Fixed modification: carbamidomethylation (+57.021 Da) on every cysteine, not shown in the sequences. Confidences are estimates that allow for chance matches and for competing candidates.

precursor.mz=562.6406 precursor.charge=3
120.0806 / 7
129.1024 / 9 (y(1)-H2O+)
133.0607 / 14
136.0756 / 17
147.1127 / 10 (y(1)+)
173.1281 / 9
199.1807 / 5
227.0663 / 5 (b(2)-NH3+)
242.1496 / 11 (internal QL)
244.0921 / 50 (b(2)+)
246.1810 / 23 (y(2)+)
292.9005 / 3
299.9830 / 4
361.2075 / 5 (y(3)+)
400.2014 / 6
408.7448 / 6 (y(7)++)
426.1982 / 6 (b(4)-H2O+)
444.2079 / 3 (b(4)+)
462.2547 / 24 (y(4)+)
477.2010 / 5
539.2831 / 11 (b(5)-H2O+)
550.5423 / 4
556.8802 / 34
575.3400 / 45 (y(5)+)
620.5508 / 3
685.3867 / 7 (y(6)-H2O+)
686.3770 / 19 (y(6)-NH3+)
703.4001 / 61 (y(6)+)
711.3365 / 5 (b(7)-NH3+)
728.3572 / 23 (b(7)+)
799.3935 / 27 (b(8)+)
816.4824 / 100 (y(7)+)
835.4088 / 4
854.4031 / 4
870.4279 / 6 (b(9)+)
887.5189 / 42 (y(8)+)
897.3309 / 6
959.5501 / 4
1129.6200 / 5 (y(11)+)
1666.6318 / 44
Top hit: DQLSLGNAALQITDVK
Estimated probability: 99%
Calculated mass: 1684.8996 Da | Mass error: +0.2 ppm | Matched intensity: 74% | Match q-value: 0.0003 | From protein: Programmed cell death 1 ligand 1 (CD274, Q9NZQ7) | Species: Homo sapiens | Measured neutral mass: 1684.900 Da | Residues the ladder does not order: D1-Q2, L3-S4, G6-N7

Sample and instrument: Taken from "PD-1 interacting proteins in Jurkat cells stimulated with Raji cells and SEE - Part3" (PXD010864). The specimen is from Homo sapiens. Recorded for this sample: strain: Jurkat T cells with Raji B cells; material: cell lysate; extract: Strep-Tactin affinity purification of PD-1 complexes. Proteins were digested with trypsin. The instrument used was Orbitrap Fusion Lumos. Charge deconvolution was applied to those fragments whose charge was readable.